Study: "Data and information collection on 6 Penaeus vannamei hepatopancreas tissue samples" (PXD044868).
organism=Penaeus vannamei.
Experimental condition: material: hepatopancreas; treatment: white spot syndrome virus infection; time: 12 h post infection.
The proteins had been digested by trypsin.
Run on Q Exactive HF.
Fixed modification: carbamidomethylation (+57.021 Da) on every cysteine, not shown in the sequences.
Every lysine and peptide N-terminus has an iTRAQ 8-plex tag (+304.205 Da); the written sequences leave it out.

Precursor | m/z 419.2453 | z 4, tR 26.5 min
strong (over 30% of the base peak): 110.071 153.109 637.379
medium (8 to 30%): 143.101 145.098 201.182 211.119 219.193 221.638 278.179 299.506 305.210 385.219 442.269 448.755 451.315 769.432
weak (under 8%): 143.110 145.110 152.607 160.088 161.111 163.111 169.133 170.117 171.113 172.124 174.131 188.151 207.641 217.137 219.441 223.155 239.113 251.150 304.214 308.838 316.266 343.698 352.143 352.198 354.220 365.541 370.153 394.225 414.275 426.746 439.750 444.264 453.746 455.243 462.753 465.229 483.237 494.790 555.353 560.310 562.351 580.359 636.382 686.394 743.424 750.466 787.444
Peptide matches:
1. HLMTHLGEK, secure, 99%
Elemental formula: C60[13C]14H124N20[15N]2O19S | Precursor mass error: -1.4 ppm | Share of listed intensity explained: 63% | Bond coverage: 8 of 8 | Source protein: Myosin-2 essential light chain (C7M84_005324, A0A3R7PSX2) | Species: Penaeus vannamei | Order not shown by the fragments: none
Assignments:
110.071	H immonium
637.379	y(3)
221.638	b(1)^2
451.315	y(1)
442.269	b(1)
278.179	b(2)^2
769.432	b(4)-H2O
211.119	internal TH-CO
305.210	tag ion
385.219	b(4)-H2O^2
750.466	y(4)
462.753	b(5)^2
251.150	internal HL
686.394	b(3)
444.264	y(5)^2
239.113	internal TH
555.353	b(2)
370.153	internal MTH
787.444	b(4)
580.359	y(2)
414.275	a(1)
394.225	b(4)^2
483.237	internal LMTH
453.746	b(5)-H2O^2
223.155	internal HL-CO
343.698	b(3)^2
560.310	y(7)^2
352.198	internal THL
308.838	b(5)^3
171.113	internal LG
494.790	y(6)^2
562.351	y(2)-H2O
352.143	internal MTH-H2O
365.541	b(7)^3